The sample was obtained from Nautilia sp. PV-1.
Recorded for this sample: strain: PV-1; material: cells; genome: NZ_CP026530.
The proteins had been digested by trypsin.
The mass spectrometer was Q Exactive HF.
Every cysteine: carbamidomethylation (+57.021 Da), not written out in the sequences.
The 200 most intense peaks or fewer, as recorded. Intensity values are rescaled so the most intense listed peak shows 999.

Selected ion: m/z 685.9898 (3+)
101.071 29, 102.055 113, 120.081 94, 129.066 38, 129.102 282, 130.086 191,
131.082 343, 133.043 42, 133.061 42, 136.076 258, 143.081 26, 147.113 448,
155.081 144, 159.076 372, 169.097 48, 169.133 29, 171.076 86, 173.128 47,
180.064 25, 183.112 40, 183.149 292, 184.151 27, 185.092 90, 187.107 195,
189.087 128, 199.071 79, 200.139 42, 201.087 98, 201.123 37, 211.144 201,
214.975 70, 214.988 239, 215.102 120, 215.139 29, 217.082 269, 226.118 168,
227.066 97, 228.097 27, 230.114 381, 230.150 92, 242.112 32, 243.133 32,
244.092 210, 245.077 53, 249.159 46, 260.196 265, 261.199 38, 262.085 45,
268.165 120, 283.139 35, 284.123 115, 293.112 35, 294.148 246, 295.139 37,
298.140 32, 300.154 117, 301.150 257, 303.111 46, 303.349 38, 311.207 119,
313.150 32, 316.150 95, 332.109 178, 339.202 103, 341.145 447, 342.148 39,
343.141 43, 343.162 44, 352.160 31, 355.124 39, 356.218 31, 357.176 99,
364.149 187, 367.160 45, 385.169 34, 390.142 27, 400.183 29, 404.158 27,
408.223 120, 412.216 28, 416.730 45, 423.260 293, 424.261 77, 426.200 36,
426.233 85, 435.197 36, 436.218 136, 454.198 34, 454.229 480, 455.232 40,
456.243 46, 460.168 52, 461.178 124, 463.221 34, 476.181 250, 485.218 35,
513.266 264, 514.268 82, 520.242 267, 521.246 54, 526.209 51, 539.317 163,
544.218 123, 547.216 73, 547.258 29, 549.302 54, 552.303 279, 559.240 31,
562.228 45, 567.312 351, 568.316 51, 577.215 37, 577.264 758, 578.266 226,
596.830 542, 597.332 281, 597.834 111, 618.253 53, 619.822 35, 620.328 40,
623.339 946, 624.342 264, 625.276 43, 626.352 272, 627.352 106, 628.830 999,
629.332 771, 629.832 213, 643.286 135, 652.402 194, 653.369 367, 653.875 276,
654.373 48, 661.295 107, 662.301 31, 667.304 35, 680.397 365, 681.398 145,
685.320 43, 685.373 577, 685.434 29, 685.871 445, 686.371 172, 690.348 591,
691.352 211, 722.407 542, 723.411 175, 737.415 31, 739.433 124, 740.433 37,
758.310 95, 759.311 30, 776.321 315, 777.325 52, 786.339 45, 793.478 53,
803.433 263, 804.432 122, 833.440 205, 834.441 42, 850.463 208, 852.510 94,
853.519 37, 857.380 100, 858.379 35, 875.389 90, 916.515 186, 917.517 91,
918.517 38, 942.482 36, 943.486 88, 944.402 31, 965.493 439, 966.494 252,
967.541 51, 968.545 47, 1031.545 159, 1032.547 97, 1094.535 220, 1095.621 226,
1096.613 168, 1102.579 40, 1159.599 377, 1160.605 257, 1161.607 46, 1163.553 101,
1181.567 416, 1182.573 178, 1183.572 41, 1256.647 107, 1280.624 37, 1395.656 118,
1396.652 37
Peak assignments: y1 +K at 147.11, y2 +L at 260.20, y3 +Y at 423.26, y4 +E at 552.30, y5 +A at 623.34, y6 +V at 722.41, y7 +Q at 850.46, y8 +D at 965.49, y9 +E at 1094.54, y10 +S at 1181.57, y11 +V at 1280.62, y12 +D at 1395.66, b2 +SA at 159.08, b3 +A at 230.11, b4 +A at 301.15, b5 +C at 461.18, b6 +T at 562.23, b7 +V at 661.30, b8 +D at 776.32, b9 +V at 875.39, y1-H2O at 129.10, y1-NH3 at 130.09, y7-NH3 at 833.44, y7-H2O 2+ at 416.73, y10-H2O at 1163.55, b4-H2O at 283.14, b6-H2O at 544.22, b7-H2O at 643.29, b8-H2O at 758.31, b9-H2O at 857.38, a2 at 131.08, int TVD-H2O at 298.14, int VAE at 300.15, int AAC at 303.11, int TVD at 316.15, int SED at 332.11, int DQV at 343.16, int AEY at 364.15, int AACT at 404.16, int SEDQ at 460.17, int VAEY at 463.22, int CTVD at 476.18, imm Q at 101.07, imm E at 102.06, imm C(cam) at 133.04, imm Y at 136.08, y2 iso1 at 261.20, y3 iso1 at 424.26, y5 iso1 at 624.34, b7 iso1 at 662.30, y6 iso1 at 723.41, b8-H2O iso1 at 759.31, b8 iso1 at 777.33, y7-NH3 iso1 at 834.44, b9-H2O iso1 at 858.38, y8 iso1 at 966.49, y10 iso1 at 1182.57, y10 iso2 at 1183.57, y12 iso1 at 1396.65
Candidate: SAAACTVDVSEDQVAEYLK
Assignment confidence: 99%
Other possibilities: n/a
Formula: C86H138N22O34S
Theoretical neutral mass: 2054.9467 Da
Mass error: +0.4 ppm
Probable co-eluting peptide: LPGADLILGPEM[Oxidation]K/2 at m/z 685.37, with b2 at 211.14, b3 at 268.17, y2 at 294.15, b4 at 339.20, b5 at 454.23, y4 at 520.24, b6 at 567.31, y5 at 577.26, b7 at 680.40, y6 at 690.35, b8 at 793.48, y7 at 803.43, y8 at 916.52, y9 at 1031.55, y10 at 1102.58, y11 at 1159.60, y12 at 1256.65